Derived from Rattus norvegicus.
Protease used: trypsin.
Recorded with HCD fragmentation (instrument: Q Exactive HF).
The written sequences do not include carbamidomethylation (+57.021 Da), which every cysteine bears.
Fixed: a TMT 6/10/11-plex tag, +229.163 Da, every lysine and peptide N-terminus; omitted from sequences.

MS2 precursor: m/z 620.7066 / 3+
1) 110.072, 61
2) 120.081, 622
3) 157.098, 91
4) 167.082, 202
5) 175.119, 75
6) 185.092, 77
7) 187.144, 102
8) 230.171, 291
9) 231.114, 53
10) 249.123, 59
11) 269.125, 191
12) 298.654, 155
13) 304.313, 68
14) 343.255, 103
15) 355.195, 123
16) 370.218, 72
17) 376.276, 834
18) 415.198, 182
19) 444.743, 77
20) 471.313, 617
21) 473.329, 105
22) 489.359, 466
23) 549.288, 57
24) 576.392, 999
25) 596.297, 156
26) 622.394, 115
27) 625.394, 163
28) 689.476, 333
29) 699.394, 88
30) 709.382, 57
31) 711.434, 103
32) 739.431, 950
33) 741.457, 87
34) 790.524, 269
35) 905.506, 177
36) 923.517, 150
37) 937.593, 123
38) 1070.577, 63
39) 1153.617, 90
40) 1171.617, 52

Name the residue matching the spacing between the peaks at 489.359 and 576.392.
The spacing of 87.033 matches serine (S), whose residue mass is 87.032.

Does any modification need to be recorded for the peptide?
Negative.

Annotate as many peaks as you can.
y1	376.28
y2	489.36
y3	576.39
y4	689.48
y5	790.52
y6	937.59
b1	343.26
b2	471.31
b4	625.39
b5	739.43
b7	923.52
b8	1070.58
b7-H2O	905.51
b9-H2O	1153.62
a5	711.43
int(PS-CO)	157.10
int(PS-H2O)	167.08
int(PS)	185.09
int(FT-H2O)	231.11
int(FT)	249.12
int(PGN)	269.13
imm F	120.08
tag ion	230.17

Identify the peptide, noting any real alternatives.
* IQPGNPSFTLSLK - secure

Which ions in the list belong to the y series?
y1, y2, y3, y4, y5 and y6.

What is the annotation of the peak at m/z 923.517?
Ion: b7. m/z: 923.517. Corresponds to the first 7 residues (IQPGNPS), charge 1+.

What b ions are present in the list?
b1, b2, b4, b5, b7 and b8.